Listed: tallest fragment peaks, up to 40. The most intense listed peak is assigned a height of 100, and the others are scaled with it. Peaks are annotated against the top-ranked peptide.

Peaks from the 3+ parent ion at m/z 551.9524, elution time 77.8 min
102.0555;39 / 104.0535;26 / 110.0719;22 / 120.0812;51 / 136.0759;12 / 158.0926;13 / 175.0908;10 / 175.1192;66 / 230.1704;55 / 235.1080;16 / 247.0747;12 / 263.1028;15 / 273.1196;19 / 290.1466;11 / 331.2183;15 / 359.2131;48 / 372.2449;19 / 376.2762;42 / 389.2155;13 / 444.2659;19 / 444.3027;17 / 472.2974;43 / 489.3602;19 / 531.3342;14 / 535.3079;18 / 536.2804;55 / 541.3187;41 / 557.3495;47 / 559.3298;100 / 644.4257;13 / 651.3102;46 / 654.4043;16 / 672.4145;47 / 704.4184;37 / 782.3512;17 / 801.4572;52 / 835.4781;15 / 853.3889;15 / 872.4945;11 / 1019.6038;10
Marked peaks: y1 +R (175.1192), y2 +D (290.1466), y3 +V (389.2155), y4 +F (536.2804), y5 +D (651.3102), y6 +M (782.3512), y7 +A (853.3889), b1 +[TMT6plex]-E (359.2131), b2 +I (472.2974), b3 +S (559.3298), b4 +L (672.4145), b5 +E (801.4572), b6 +A (872.4945), y1-17 (158.0926), y2-17 (273.1196), b3-18 (541.3187), b4-18 (654.4043), a1 (331.2183), a2 (444.3027), a3 (531.3342), int DF-28 (235.1080), int MD (247.0747), int DF (263.1028), immonium E (102.0555), immonium M (104.0535), immonium F (120.0812), whole tag (230.1704)
Peptide: [TMT6plex]-EISLEAMDFVDR (prob. 99%)
Modifications: a TMT 6/10/11-plex tag on the N-terminus | Theoretical neutral mass: 1652.8283 Da | Error: +4.3 ppm | Bonds covered: 11 of 11 | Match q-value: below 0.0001 | Protein: Titin (Ttn, A2ASS6) | Position in protein: 33262-33273 | Taxon: Mus musculus | Observed mass: 1652.835 Da | Order not fixed by the main ion series: none

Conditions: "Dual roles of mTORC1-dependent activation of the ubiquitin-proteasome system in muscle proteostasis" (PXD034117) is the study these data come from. Derived from Mus musculus. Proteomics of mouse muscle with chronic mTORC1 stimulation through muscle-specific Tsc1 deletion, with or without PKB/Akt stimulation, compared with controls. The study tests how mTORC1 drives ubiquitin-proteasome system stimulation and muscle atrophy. Sample details: material: skeletal muscle. The protease here was trypsin. Mass spectrometer used: Q Exactive HF.